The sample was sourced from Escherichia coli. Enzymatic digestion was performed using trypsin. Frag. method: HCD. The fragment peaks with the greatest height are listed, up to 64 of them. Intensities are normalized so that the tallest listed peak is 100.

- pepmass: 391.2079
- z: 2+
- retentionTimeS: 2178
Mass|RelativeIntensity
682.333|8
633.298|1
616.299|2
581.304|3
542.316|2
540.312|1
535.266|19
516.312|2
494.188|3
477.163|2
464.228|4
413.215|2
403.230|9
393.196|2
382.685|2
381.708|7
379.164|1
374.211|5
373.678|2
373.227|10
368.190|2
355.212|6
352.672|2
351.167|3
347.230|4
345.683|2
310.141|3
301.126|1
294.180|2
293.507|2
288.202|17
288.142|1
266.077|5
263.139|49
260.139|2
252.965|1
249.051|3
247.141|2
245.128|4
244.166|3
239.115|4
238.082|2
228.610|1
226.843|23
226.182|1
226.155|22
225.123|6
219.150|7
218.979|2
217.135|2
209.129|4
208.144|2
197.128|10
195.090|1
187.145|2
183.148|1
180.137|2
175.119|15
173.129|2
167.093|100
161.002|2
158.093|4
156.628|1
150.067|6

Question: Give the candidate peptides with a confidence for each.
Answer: VFAAMSR (probable)

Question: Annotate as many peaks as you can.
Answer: y1-NH3 (158.093) | y1 (175.119) | a2 (219.150) | b2 (247.141) | y4 (464.228) | y5 (535.266) | y6 (682.333)

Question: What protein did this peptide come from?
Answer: Bifunctional aspartokinase/homoserine dehydrogenase 1 (thrA, P00561), residues 335 to 341.

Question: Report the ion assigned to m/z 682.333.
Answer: That's y6 at m/z 682.333, in other words the last 6 residues (FAAMSR), charge 1+.

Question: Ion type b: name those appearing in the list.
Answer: b2.